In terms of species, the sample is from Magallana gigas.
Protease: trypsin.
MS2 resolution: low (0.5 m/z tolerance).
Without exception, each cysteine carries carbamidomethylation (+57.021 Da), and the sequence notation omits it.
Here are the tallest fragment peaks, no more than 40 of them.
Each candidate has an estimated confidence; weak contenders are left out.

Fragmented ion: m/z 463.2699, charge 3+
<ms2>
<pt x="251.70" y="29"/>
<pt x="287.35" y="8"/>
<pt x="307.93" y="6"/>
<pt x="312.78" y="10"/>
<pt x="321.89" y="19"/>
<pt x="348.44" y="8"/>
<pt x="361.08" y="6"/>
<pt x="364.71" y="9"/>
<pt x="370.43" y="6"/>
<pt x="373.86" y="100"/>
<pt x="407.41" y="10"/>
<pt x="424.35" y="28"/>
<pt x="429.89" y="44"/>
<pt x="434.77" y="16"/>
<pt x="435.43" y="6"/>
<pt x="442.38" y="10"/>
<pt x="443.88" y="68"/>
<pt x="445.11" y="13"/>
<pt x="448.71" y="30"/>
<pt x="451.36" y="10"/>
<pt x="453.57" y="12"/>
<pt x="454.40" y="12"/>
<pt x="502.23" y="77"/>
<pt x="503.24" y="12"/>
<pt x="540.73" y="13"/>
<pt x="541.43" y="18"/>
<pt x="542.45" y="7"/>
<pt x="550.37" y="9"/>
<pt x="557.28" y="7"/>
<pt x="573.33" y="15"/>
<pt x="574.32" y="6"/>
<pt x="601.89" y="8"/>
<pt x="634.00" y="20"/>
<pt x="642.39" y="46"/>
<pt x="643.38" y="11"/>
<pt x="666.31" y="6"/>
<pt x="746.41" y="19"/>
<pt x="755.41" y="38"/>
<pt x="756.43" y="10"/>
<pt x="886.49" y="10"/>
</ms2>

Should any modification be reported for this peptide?
No modification to report.

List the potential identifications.
LKVTVTPFPTER
P(correct): 0.99

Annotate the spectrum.
251.70 → y4++
312.78 → b6-H2O++
321.89 → b6++
364.71 → y6-H2O++
370.43 → b7++
373.86 → y6++
424.35 → y7++ or b4-H2O+
434.77 → b8-H2O++
442.38 → b4+
443.88 → b8++
502.23 → y4+
503.24 → y4+ isotope
541.43 → b5+
542.45 → b5+ isotope
642.39 → b6+
643.38 → b6+ isotope
746.41 → y6+
886.49 → b8+

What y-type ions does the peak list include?
y4 and y6.